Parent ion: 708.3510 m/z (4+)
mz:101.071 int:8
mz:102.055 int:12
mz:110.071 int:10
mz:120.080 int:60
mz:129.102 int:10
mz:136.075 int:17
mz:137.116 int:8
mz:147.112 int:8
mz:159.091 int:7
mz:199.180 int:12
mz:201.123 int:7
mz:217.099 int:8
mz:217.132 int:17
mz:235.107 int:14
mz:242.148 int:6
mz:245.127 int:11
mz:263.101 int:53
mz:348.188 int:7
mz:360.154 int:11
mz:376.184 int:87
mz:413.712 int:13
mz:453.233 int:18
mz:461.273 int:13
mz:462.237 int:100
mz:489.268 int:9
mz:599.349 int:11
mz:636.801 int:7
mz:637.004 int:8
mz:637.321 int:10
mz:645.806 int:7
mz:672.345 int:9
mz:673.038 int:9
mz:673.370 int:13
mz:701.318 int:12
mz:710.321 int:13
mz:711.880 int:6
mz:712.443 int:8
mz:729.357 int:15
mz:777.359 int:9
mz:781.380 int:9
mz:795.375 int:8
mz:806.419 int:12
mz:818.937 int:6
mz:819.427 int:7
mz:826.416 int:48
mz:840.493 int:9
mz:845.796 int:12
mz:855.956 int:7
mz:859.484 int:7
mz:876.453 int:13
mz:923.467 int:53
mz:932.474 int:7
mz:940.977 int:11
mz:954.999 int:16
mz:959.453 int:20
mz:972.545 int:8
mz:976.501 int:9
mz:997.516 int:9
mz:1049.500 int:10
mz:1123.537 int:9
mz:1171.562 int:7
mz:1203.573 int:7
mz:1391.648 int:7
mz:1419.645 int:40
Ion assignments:
147.112: y1 +K
672.345: y6
729.357: y7 +G
826.416: y8 +P
413.712: y8++
923.467: y9 +P
462.237: y9++
1049.500: y20++
1171.562: y22++ +PF
781.380: y22+++
263.101: b2 +FD
376.184: b3 +L
489.268: b4 +I
129.102: y1-H2O
453.233: y9-H2O++
235.107: a2
348.188: a3
461.273: a4
201.123: internal-SL
217.132: internal-PF-CO
245.127: internal-PF
360.154: internal-PFD
102.055: Imm-E
110.071: Imm-H
120.080: Imm-F
Likeliest peptide: FDLIPFDSLGRDAPFSEPPGPSGFHK
Estimated probability: 90%
PTMs: none
Chemical formula: C132H188N32O38
Precursor error: -0.5 ppm
Bonds covered: 9 of 25
Source protein: Protein WWC3 (WWC3, Q9ULE0)
Residues: 537-562
Residues the ladder does not order: F1-D2, P5-F6, D7-E17, P21-H25

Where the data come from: Species: Homo sapiens. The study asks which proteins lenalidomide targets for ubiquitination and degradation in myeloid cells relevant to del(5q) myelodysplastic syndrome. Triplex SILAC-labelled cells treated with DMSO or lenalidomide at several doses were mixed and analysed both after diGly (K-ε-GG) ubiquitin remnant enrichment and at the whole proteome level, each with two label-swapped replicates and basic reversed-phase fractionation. Conditions of this sample: extract: whole proteome; method: triplex SILAC (light/medium/heavy), basic reversed-phase fractionation, Q Exactive; silac mix: light lenalidomide 1 uM, medium lenalidomide 10 uM, heavy DMSO; fraction: 21. Cleaved with trypsin. Precursors were fragmented using HCD.